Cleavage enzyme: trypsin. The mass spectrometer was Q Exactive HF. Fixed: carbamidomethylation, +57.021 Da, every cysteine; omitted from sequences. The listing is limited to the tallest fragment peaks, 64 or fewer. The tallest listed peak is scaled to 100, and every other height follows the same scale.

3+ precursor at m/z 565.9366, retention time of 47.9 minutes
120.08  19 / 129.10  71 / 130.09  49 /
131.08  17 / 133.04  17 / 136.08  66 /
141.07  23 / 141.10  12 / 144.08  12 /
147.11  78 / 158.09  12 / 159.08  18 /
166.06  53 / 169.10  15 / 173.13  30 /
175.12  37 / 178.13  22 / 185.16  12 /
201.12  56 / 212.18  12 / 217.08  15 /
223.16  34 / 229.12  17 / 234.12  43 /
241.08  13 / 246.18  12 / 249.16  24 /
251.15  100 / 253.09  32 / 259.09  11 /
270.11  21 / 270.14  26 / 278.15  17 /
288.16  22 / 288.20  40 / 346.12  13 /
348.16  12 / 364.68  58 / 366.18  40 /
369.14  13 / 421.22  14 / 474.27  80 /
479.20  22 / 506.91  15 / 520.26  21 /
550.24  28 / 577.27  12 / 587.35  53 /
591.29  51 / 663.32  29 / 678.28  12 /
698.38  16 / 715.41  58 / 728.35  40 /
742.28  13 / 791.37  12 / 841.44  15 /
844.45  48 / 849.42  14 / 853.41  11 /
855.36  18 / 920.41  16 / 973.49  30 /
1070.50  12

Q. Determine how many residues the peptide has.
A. A total of 14 residues.

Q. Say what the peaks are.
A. y(1)-H2O at 129.10; y(1)-NH3 at 130.09; imm(C(cam)) at 133.04; y(1) at 147.11; a(2) at 223.16; y(2) at 246.18; b(2) at 251.15; int. ANC at 346.12; b(3)-H2O at 348.16; y(6) 2+ at 364.68; b(3) at 366.18; y(7) 2+ at 421.22; y(4) at 520.26; y(5) at 591.29; y(6) at 728.35; b(7)-CH4SO at 791.37; y(7) at 841.44; b(7) at 855.36; y(9) at 1070.50

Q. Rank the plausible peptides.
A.
1. LHDIM[Oxidation]NDIHANCVK - 99%

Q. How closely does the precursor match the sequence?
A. From the calculated m/z, 565.9362, an error of +0.7 ppm follows.

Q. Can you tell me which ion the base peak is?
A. m/z 251.15 represents b(2), namely the first 2 residues (LH), charge 1+.